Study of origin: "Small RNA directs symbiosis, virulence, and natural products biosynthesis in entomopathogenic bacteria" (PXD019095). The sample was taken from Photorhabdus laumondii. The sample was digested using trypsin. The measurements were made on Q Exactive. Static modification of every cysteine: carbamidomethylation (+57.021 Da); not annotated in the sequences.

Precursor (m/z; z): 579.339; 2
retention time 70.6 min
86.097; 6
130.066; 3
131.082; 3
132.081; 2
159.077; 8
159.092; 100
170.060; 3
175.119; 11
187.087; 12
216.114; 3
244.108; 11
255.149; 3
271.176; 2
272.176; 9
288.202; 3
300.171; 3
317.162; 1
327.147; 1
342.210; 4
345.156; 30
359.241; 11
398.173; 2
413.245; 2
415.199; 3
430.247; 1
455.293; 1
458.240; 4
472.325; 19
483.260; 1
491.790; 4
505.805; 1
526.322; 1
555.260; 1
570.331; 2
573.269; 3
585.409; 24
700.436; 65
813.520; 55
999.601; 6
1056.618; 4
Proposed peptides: {"TGWLDIIAIR": "high"}
PTMs: none; Formula: C54H88N14O14; Theoretical neutral mass: 1156.6604 Da; Intensity explained: 93%; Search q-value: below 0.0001; Organism: Photorhabdus laumondii; Precursor neutral mass: 1156.663 Da
Annotated peaks:
mz,ion
175.119,y1
288.202,y2
359.241,y3
472.325,y4
585.409,y5
700.436,y6
813.520,y7
999.601,y8
1056.618,y9
159.077,b2
345.156,b3
458.240,b4
573.269,b5
271.176,y2-NH3
342.210,y3-NH3
455.293,y4-NH3
491.790,y8-NH3^2
327.147,b3-H2O
555.260,b5-H2O
131.082,a2
317.162,a3
430.247,a4
570.331,p-H2O^2
216.114,int(GW-CO)
244.108,int(GW)
272.176,int(WL-CO)
300.171,int(WL)
413.245,int(DIIA)
415.199,int(WLD)
86.097,immonium L/I
159.092,immonium W